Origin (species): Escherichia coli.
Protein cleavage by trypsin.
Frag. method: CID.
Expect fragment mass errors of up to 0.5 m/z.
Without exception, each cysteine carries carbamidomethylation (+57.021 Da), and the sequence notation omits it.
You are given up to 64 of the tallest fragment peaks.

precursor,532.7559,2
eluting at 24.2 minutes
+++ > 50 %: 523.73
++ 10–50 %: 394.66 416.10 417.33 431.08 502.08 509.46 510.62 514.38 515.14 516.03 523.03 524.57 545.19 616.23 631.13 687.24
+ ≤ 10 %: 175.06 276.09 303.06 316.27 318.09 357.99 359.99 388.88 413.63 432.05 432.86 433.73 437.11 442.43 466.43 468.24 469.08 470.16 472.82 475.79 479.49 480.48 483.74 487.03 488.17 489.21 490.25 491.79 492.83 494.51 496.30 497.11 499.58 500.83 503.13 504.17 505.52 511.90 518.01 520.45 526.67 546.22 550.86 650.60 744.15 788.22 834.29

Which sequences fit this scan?
1) ETM(ox)AAELQR (almost certain, 99%)

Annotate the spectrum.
{"y1": 175.06, "y2": 303.06, "b3-18": 359.99, "y3": 416.10, "b4-18": 431.08, "b4-18+i": 432.05, "y8(2+)": 468.24, "b5-18": 502.08, "b5-18+i": 503.13, "p-18(2+)": 523.73, "y4": 545.19, "y4+i": 546.22, "y5": 616.23, "b6-18": 631.13, "y6": 687.24, "b7-18": 744.15, "y7": 834.29}

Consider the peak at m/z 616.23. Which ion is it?
The signal at m/z 616.23 is annotated y5: the last 5 residues (AELQR), charge 1+.